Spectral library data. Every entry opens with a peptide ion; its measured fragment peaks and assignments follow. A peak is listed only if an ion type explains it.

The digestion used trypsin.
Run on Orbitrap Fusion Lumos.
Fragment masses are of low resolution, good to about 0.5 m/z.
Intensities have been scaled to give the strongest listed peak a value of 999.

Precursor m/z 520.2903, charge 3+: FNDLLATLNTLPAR
* 120.2 535 = Imm-F
* 172.2 86 = y3++
* 175.2 229 = y1
* 246.2 85 = y2
* 262.2 145 = b2
* 343.3 999 = y3
* 377.2 285 = b3
* 378.2 93 = b3 isotope
* 439.2 101 = y4-NH3
* 445.2 145 = b8++
* 456.3 393 = y4
* 457.3 132 = y4 isotope
* 462.3 104 = a4
* 490.2 143 = b4
* 502.3 84 = b9++
* 557.3 356 = y5
* 603.3 92 = b5
* 653.3 193 = y6-H2O
* 654.3 249 = y6-NH3
* 655.4 105 = y6-NH3 isotope
* 671.4 555 = y6
* 672.4 304 = y6 isotope
Confidence: 99%

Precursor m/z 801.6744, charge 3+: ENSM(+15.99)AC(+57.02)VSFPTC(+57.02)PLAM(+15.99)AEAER
* 120.1 614 = Imm-F
* 175.1 657 = y1
* 244.2 463 = b2
* 288.2 218 = y5++
* 331.2 237 = b3
* 375.2 268 = y3
* 460.1 352 = b4-H2O
* 531.3 291 = b5-H2O
* 575.4 405 = y5
* 582.4 254 = y10++
* 681.4 340 = y12++
* 722.3 255 = y6
* 793.3 497 = y7
* 1003.4 999 = y9
* 1004.4 237 = y9 isotope
Confidence: 99%

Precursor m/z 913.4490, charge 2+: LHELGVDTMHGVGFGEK
* 110.1 279 = Imm-H
* 120.1 528 = Imm-F
* 129.1 336 = y1-H2O
* 147.1 250 = y1
* 223.1 184 = a2
* 251.2 999 = b2
* 276.2 115 = y2
* 333.2 134 = y3
* 362.3 168 = b3-H2O
* 380.1 898 = b3
* 381.2 106 = b3 isotope
* 465.3 99 = a4
* 493.3 123 = b4
* 537.2 295 = y5
* 550.4 178 = b5
* 649.4 126 = b6
* 693.4 308 = y7
* 830.5 181 = y8
* 857.0 160 = y16++
* 904.4 232 = parent-H2O++
* 1062.4 178 = y10
* 1177.5 99 = y11
* 1333.6 107 = y13
Confidence: 99%